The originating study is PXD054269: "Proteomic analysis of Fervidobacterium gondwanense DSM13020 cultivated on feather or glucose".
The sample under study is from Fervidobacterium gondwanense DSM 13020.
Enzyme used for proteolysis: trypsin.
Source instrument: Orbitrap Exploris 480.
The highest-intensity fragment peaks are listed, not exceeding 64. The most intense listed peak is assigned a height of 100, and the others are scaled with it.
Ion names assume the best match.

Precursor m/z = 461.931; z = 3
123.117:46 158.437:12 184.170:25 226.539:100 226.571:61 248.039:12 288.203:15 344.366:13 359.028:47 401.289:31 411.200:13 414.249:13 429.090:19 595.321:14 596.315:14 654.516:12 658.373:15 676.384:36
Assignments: 288.203 y2+ +IR | 401.289 y3+ +L | 676.384 y6+ +GSM | 411.200 b4+ | 595.321 b6+ +IA | 658.373 y6-H2O+
Top hit: SVHSIAIGSMLIR [90%]
Molecular formula: C60H106N18O17S
Bond coverage: 5 of 12
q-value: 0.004
Taxon: Fervidobacterium gondwanense
Order taken from the database: S1-S4, I5-A6, G8-M10, I12-R13